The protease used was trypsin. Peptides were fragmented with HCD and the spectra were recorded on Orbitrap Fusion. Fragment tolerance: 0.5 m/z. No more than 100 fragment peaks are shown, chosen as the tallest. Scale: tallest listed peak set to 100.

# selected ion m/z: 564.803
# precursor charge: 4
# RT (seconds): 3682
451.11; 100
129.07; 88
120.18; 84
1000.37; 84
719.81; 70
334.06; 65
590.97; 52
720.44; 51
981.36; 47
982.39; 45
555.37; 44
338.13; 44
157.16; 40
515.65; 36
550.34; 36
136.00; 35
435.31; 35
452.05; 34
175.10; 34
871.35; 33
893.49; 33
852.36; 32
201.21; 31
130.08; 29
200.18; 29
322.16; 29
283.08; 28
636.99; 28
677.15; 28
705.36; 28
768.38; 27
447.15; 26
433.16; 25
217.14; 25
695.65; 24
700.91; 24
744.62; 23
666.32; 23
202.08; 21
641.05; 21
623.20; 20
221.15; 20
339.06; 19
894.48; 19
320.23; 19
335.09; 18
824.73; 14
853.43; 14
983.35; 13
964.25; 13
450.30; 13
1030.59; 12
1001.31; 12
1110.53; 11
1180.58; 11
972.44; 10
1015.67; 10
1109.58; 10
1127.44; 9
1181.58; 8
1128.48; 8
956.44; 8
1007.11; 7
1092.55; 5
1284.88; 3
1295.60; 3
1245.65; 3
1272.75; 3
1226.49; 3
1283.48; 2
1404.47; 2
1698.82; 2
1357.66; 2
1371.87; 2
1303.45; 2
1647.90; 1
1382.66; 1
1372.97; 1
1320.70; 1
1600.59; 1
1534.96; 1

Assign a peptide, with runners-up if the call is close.
VGAEDHLYVLEHNLHQLIR
Probability: 99%
Other possibilities: none

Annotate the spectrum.
175.10 (y1), 201.21 (y3^2), 666.32 (y5), 893.49 (y7), 447.15 (y7^2), 1030.59 (y8), 1272.75 (y10), 636.99 (y10^2), 1371.87 (y11), 1534.96 (y12), 768.38 (y12^2), 1647.90 (y13), 824.73 (y13^2), 550.34 (y13^3), 700.91 (y17^3), 719.81 (y18^3), 157.16 (b2), 1226.49 (b11), 129.07 (a2), 200.18 (a3), 956.44 (a9), 136.00 (imm. Y), 894.48 (y7 M+1), 1372.97 (y11 M+1)

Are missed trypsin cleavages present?
No.

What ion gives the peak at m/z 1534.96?
The ion at m/z 1534.96 is y12, corresponding to the last 12 residues (YVLEHNLHQLIR), charge 1+.

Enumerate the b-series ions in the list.
b2 and b11.